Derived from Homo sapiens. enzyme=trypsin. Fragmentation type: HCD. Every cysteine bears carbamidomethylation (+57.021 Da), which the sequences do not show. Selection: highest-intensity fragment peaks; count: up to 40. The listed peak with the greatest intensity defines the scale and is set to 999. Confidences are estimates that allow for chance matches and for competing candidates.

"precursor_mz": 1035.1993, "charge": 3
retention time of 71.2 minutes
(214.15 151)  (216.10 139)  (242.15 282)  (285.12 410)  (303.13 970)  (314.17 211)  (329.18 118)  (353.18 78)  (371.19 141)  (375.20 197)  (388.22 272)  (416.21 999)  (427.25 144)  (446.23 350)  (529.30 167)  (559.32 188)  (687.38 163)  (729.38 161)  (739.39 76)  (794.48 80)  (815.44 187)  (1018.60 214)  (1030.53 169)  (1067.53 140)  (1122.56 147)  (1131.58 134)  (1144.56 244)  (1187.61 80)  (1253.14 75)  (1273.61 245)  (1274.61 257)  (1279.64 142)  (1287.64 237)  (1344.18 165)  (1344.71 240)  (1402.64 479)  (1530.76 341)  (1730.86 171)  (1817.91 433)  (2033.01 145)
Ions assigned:
mz,ion
214.15,internal-QI-28
216.10,internal-SQ
242.15,internal-QI
285.12,b3-18
303.13,b3
314.17,internal-IAE
329.18,internal-SQI
353.18,internal-ELQ-18
371.19,internal-ELQ
375.20,y3
388.22,a4
416.21,b4
427.25,internal-IIAE
446.23,y4
529.30,b5
559.32,y5
687.38,y6
729.38,b7
815.44,y7
1030.53,y9
1122.56,y20-17^2
1144.56,y10
1187.61,y21^2
1273.61,y11
1274.61,y11 isotope
1287.64,y23^2
1344.18,y24^2
1402.64,y12
1530.76,y13
1730.86,y15
1817.91,y16
Putative peptide: SSQIIAELQTTISSLKEENSQQQLAAER isolated at M+1
Chance of being right: 90%
Modified residues: none
Share of listed intensity explained: 87%
Backbone bonds with an ion: 16 of 27
From protein: Centrosomal protein of 112 kDa (CEP112, Q8N8E3)
Position in protein: 817-844